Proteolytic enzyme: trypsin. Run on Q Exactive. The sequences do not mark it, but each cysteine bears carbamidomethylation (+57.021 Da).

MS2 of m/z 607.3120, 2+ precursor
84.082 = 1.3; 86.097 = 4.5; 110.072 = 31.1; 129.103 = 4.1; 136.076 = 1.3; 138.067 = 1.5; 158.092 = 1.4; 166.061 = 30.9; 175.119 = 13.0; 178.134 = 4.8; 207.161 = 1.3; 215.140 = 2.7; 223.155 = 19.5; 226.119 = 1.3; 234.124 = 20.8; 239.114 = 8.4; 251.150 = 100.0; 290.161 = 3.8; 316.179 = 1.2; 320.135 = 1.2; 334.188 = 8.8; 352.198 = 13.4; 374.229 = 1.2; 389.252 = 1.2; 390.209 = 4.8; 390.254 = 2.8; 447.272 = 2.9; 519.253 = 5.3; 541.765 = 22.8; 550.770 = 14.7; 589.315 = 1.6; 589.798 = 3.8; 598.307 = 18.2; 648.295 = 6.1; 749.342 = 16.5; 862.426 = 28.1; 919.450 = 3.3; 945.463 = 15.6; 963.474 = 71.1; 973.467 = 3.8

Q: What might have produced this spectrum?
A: LHTLTEESQR - 99%

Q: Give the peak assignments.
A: imm(L/I) (86.097), imm(H) (110.072), y1-NH3 (158.092), y1 (175.119), TL internal (215.140), a2 (223.155), HT internal (239.114), b2 (251.150), b3-H2O (334.188), b3 (352.198), y3 (390.209), b4-H2O (447.272), y4 (519.253), y9-H2O^2 (541.765), y9^2 (550.770), precursor-H2O^2 (598.307), y5 (648.295), y6 (749.342), y7 (862.426), y8-H2O (945.463), y8 (963.474)

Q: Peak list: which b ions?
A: b2 and b3.

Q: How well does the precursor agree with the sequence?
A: Theoretical m/z 607.3122; mass error -0.3 ppm.